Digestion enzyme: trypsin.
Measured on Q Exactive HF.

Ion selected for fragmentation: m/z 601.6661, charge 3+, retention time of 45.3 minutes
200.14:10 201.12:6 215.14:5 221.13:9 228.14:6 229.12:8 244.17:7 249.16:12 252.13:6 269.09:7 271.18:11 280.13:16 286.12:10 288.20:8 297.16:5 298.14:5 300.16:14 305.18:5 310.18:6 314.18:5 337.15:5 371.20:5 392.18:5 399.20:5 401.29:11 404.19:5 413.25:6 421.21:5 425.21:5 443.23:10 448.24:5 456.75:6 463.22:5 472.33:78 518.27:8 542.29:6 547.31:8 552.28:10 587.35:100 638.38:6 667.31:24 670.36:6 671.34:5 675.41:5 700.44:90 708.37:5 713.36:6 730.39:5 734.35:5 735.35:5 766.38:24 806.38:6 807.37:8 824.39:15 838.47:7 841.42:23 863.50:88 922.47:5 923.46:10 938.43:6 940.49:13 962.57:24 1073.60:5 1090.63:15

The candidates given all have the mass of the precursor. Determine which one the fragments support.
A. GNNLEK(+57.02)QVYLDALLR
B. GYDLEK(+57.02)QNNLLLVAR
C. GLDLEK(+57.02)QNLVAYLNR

A = GNNLEK(+57.02)QVYLDALLR. b and y ions matched in the spectrum: 16 for A, 0 for B and 0 for C.

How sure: fairly confident, 85%
Other possibilities: GNNLE(+57.02)KQVYLDALLR | doubtful, 5%
Peaks accounted for for the leading candidate: 288.20 y(2) | 401.29 y(3) | 472.33 y(4) | 587.35 y(5) | 700.44 y(6) | 863.50 y(7) | 962.57 y(8) | 1090.63 y(9) | 638.38 y(10) 2+ | 286.12 b(3) | 399.20 b(4) | 713.36 b(6) | 841.42 b(7) | 421.21 b(7) 2+ | 940.49 b(8) | 552.28 b(9) 2+ | 271.18 y(2)-NH3 | 1073.60 y(9)-NH3 | 269.09 b(3)-NH3 | 824.39 b(7)-NH3 | 922.47 b(8)-H2O | 923.46 b(8)-NH3 | 200.14 internal NL-CO | 201.12 internal LD-CO | 228.14 internal NL | 229.12 internal LD | 300.16 internal LDA | 314.18 internal K(+57.02)Q | 392.18 internal YLD | 413.25 internal K(+57.02)QV | 425.21 internal EK(+57.02)Q-H2O | 443.23 internal EK(+57.02)Q | 463.22 internal YLDA | 542.29 internal NLEK(+57.02)